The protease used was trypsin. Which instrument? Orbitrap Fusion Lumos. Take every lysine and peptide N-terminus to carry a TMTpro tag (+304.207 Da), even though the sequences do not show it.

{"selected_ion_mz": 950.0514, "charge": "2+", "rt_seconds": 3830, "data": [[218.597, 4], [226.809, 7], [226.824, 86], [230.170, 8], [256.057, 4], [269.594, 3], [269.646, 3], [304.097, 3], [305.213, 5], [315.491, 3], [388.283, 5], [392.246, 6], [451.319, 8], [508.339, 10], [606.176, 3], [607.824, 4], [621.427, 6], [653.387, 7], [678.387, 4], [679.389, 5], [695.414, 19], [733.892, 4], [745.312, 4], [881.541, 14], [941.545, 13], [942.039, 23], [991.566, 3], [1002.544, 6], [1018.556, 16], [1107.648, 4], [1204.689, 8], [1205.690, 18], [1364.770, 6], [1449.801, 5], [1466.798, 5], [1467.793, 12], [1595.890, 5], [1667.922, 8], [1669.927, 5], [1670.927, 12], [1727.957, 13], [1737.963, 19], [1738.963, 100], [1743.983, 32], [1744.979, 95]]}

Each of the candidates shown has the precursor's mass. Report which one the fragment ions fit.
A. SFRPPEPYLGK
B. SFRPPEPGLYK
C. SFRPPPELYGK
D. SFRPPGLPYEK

Answer: A
b and y ion matches: 9 for A, 7 for B, 6 for C and 5 for D.

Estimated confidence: high, 99%
Peak annotations:
cleaved tag: 305.213
b1: 392.246
y1: 451.319
y2: 508.339
y3: 621.427
b3-NH3: 678.387
b3: 695.414
y5: 881.541
precursor-NH3 2+: 941.545
precursor-NH3 2+ M+1: 942.039
b6: 1018.556
y7: 1107.648
y8: 1204.689